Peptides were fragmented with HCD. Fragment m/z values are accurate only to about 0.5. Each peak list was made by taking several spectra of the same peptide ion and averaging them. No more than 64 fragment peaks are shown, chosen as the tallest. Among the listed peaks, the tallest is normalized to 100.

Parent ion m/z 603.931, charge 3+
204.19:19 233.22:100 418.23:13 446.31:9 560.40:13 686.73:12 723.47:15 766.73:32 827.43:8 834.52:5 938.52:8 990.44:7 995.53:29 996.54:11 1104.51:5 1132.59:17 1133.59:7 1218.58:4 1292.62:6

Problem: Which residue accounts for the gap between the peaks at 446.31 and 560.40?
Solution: The step is 114.09; asparagine (N) has residue mass 114.04 and matches it.

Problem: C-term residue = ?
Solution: Lysine (K)

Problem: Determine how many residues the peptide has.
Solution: Length: 15 residues.

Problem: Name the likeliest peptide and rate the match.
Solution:
- FIC(+57.02)PC(+57.02)HGSQYNNQGK (near certain)

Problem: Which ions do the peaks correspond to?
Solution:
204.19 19 y(2)
233.22 100 a(2)
418.23 13 ?
446.31 9 y(4)
560.40 13 y(5)
686.73 12 y(12)-H2O^2 or y(12)-NH3^2
723.47 15 y(6)
766.73 32 y(13)-H2O^2 or y(13)-NH3^2
827.43 8 ?
834.52 5 y(7)-NH3
938.52 8 y(8)
990.44 7 ?
995.53 29 y(9)
996.54 11 y(9) iso1
1104.51 5 ?
1132.59 17 y(10)
1133.59 7 y(10) iso1
1218.58 4 ?
1292.62 6 y(11)